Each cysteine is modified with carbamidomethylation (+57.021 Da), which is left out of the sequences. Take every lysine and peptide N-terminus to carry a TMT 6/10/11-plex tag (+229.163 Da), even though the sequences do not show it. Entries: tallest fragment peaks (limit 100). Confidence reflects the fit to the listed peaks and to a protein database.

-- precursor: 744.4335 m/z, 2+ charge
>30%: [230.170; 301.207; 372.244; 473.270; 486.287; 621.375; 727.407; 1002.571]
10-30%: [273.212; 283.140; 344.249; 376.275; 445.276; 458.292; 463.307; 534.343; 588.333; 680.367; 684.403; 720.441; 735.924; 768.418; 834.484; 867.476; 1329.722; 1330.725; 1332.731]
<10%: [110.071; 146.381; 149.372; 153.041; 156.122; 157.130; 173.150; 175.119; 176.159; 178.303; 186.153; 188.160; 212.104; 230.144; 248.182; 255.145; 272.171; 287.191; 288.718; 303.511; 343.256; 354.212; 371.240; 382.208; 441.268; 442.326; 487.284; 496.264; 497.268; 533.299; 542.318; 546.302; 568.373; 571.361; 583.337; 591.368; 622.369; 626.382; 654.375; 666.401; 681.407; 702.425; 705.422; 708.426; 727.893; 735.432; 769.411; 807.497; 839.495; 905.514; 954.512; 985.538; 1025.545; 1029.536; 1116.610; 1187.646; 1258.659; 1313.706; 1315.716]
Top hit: AANPANVSASK - 99%
PTMs: only the fixed ones
Chemical formula: C58[13C]8H112N16[15N]2O20
Monoisotopic mass: 1486.8509 Da
Backbone bonds with an ion: 10 of 10
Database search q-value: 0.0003
Observed mass: 1486.852 Da
Peptide ends: one end was not made by the enzyme
Assignments: 212.104 -> internal-NP, 230.170 -> cleaved tag, 273.212 -> a1, 283.140 -> internal-ANP, 301.207 -> b1, 344.249 -> a2, 372.244 -> b2, 376.275 -> y1, 382.208 -> internal-PANV, 458.292 -> a3, 463.307 -> y2, 486.287 -> b3, 534.343 -> y3, 583.337 -> b4, 621.375 -> y4, 626.382 -> a5, 654.375 -> b5, 702.425 -> y5-H2O, 720.441 -> y5, 735.432 -> precursor-H2O++, 735.924 -> precursor-NH3++, 768.418 -> b6, 834.484 -> y6, 839.495 -> a7, 867.476 -> b7, 905.514 -> y7, 954.512 -> b8, 985.538 -> y8-NH3, 1002.571 -> y8, 1025.545 -> b9, 1116.610 -> y9, 1187.646 -> y10

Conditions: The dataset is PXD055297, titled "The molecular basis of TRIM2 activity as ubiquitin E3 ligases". Species listed for the study: Homo sapiens and Mus musculus. Conditions of this sample: method: TMT isobaric labelling, high pH reversed-phase fractionation, nanoLC-MS/MS DDA; fraction: fraction 11. Proteins were digested with trypsin. Method used for fragmentation: HCD.